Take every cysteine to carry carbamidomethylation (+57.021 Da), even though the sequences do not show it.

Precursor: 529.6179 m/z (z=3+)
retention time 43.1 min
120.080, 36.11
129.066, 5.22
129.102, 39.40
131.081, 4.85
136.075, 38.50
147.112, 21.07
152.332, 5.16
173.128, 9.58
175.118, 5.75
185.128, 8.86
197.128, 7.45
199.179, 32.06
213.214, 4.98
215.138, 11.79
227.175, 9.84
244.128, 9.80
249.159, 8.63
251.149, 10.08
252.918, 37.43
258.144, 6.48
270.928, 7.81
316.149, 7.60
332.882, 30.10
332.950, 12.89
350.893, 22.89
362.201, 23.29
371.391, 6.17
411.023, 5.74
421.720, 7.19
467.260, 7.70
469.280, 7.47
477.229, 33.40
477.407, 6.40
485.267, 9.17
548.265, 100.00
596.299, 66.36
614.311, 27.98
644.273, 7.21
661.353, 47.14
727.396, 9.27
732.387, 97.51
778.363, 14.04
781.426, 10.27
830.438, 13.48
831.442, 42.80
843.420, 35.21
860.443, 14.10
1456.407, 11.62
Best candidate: ELKNEIQAIADSQK
Confidence in the match: firm, 99%
Mods: none
Molecular formula: C67H115N19O25
Precursor mass error: +0.5 ppm
Matched intensity: 57%
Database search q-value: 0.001
Marked peaks:
y1: 147.112
y3: 362.201
y4: 477.229
y5: 548.265
y6: 661.353
y7: 732.387
y8: 860.443
b4: 485.267
b5: 614.311
b6: 727.396
y1-H2O: 129.102
y2-NH3: 258.144
y8-NH3: 843.420
y8-H2O²⁺: 421.720
b4-H2O: 467.260
b5-H2O: 596.299
a2: 215.138
int. AI: 185.128

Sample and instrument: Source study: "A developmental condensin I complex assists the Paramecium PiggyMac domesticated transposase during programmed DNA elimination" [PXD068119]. The specimen is from Paramecium tetraurelia. The protease here was trypsin. MS used: timsTOF Pro 2.